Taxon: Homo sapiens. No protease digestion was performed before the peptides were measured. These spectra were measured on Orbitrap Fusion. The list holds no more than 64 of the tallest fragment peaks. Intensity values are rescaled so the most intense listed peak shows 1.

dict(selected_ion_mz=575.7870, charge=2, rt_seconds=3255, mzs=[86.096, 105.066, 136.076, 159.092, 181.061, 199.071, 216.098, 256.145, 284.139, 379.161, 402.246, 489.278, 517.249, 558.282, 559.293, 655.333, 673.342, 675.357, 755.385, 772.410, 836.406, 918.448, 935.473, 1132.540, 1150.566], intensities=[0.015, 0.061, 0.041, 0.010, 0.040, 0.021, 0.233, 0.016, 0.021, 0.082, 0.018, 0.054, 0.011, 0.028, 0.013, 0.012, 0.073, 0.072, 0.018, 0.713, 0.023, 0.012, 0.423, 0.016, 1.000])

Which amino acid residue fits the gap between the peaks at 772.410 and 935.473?
The distance between the peaks is 163.063, which fits the residue mass of tyrosine (Y), 163.063.

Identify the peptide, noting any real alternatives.
1) SQYPWSQRV, probability 0.99

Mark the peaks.
imm. Y = 136.076 | imm. W = 159.092 | b2-NH3 = 199.071 | b2 = 216.098 | internal PW-CO = 256.145 | internal PW = 284.139 | b3 = 379.161 | y3 = 402.246 | y4 = 489.278 | b8 2+ = 517.249 | internal WSQR = 558.282 | internal PWSQR = 655.333 | y5 = 675.357 | y6-NH3 = 755.385 | y6 = 772.410 | y7-NH3 = 918.448 | y7 = 935.473 | p = 1150.566

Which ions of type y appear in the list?
y3, y4, y5, y6 and y7.